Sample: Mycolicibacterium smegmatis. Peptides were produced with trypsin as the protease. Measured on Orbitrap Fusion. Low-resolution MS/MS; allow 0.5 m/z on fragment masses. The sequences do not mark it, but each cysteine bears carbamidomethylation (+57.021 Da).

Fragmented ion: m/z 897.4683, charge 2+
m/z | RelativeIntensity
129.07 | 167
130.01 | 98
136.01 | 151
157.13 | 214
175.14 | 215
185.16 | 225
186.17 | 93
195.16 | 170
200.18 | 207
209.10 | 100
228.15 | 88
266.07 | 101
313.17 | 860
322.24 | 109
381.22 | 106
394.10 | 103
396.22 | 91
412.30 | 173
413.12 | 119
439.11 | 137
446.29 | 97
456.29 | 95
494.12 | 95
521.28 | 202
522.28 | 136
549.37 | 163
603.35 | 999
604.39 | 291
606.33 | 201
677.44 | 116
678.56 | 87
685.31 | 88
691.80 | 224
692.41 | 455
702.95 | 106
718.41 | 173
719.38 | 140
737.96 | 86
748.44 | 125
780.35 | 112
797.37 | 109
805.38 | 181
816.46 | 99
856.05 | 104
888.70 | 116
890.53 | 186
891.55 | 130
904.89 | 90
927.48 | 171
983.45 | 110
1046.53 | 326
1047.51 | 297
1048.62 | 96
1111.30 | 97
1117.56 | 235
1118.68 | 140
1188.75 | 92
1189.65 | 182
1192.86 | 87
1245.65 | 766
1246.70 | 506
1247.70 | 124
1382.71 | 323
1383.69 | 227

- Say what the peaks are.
  175.14: y1 +R
456.29: y4 +PLA
603.35: y5 +F
718.41: y6 +D
890.53: y8 +GD
1046.53: y10 +GV
1117.56: y11 +A
1188.75: y12 +A
1245.65: y13 +G
1382.71: y14 +H
691.80: y14 2+
185.16: b2 +AI
313.17: b3 +Q
412.30: b4 +V
549.37: b5 +H
606.33: b6 +G
677.44: b7 +A
748.44: b8 +A
228.15: y2-H2O
521.28: a5
157.13: a2 or y1-H2O
805.38: b9 or y16 2+
888.70: p-H2O 2+
604.39: y5 13C
891.55: y8 13C
1118.68: y11 13C
1246.70: y13 13C
1383.69: y14 13C

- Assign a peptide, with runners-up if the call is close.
  AIQVHGAAGVGDDFPLAR
Conf.: 99%